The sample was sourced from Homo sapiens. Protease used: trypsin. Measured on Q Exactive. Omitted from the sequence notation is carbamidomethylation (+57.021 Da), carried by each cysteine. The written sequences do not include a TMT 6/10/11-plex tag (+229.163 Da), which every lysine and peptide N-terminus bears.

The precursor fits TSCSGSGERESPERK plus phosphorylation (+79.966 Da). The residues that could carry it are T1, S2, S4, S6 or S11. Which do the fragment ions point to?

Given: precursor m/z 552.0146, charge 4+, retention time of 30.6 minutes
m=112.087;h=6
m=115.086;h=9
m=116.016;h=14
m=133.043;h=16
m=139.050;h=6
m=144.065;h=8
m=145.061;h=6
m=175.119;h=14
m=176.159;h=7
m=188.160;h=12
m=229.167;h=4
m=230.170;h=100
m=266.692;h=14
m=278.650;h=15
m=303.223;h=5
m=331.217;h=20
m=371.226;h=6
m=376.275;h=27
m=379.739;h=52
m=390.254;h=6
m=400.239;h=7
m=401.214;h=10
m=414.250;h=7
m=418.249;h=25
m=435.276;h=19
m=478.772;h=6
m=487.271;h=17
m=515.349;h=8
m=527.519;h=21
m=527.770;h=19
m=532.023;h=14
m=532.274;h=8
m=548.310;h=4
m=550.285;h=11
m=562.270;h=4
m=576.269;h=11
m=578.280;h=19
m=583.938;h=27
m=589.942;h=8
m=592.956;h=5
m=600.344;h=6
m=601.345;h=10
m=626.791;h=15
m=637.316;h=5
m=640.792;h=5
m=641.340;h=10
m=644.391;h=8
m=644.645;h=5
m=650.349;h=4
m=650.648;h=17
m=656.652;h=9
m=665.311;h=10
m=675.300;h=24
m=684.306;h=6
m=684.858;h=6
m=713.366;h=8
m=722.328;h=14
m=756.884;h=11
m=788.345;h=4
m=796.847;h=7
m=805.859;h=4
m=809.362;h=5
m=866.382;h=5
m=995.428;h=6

It is on S11, making the peptide TSCSGSGERES[Phospho]PERK. The modification must be on S11, not on S6, to fit b9++ at 576.269, b6+ at 809.362 and b8+ at 995.428. There is a fit between b9++ at 576.269, b4+ at 665.311 and b5+ at 722.328 and S11, and none between b9++ at 576.269, b4+ at 665.311 and b5+ at 722.328 and S4. The modification must be on S11, not on S2, to fit b2+ at 418.249, b3+ at 578.280 and b5+ at 722.328.

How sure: firm
What each peak is: R-NH3 immonium (112.087) | C(cam) immonium (133.043) | int. SG (145.061) | whole tag (230.170) | y2++ (266.692) | a1+ (303.223) | b1+ (331.217) | y4-NH3++ (371.226) | y1+ (376.275) | y4++ (379.739) | a2+ (390.254) | b2-H2O+ (400.239) | y5-H3PO4++ (414.250) | b2+ (418.249) | y6-H3PO4++ (478.772) | y2-NH3+ (515.349) | precursor-H3PO4++++ (527.519) | precursor-H3PO4++++ isotope (527.770) | a3+ (550.285) | b9++ (576.269) | b3+ (578.280) | a4+ (637.316) | b10++ (640.792) | y3-NH3+ (644.391) | b4+ (665.311) | b11-H3PO4++ (675.300) | b5+ (722.328) | b13-H3PO4++ (788.345) | b6+ (809.362) | b7+ (866.382) | b8+ (995.428)